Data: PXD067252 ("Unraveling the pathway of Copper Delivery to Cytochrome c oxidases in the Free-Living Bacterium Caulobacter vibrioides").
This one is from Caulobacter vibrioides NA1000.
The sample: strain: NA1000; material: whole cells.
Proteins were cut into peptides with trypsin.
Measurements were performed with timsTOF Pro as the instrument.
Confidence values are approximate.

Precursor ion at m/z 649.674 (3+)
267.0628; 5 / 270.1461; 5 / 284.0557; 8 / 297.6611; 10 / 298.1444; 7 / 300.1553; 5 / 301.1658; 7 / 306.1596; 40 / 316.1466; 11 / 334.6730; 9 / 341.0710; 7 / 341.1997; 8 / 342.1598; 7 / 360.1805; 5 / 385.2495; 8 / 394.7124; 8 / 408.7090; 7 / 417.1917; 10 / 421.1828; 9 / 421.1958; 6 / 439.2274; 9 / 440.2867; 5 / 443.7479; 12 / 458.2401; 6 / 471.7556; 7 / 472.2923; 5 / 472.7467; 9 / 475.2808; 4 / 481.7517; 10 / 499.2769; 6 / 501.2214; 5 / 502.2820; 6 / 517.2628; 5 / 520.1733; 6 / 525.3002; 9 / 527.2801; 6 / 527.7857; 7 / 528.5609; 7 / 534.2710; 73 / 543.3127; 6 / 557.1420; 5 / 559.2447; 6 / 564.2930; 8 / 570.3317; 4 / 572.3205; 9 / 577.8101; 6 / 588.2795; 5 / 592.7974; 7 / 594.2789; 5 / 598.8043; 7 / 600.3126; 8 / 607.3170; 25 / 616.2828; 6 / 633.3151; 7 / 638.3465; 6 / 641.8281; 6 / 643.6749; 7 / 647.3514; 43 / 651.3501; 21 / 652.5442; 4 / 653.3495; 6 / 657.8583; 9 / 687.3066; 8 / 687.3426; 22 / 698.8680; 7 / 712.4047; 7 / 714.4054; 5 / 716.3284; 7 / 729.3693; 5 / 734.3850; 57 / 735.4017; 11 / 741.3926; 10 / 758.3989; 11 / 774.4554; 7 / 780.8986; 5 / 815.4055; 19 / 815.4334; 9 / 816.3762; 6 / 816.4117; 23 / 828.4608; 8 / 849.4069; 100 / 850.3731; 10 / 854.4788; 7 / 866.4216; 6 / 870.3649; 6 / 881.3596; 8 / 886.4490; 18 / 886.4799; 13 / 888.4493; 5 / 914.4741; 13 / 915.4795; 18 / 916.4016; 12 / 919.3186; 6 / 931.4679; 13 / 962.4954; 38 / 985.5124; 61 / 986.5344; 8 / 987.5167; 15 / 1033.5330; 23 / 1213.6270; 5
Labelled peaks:
306.1596	y2 +MR
421.1828	y3 +D
534.2710	y4 +L
647.3514	y5 +I
734.3850	y6 +S
849.4069	y7 +D
962.4954	y8 +I
481.7517	y8²⁺
1033.5330	y9 +A
517.2628	y9²⁺
687.3426	b7
815.4055	b9 +AG
914.4741	b10 +V
985.5124	b11 +A
1213.6270	b13 +ID
607.3170	b13²⁺
472.7467	y8-H2O²⁺
915.4795	y18-H2O²⁺
270.1461	b6-NH3²⁺
598.8043	b13-NH3²⁺
641.8281	b14-H2O²⁺
698.8680	b15-NH3²⁺
886.4799	a10
643.6749	precursor-H2O³⁺
300.1553	internal-AID
Best candidate: VKGDVGMAGVAIDSILDMR (confidence 0.99)
PTMs: none; Formula: C82H143N23O27S2; Theoretical neutral mass: 1945.9965 Da; Species: Caulobacter vibrioides; Residues the ladder does not order: V1-M7, A8-G9, M18-R19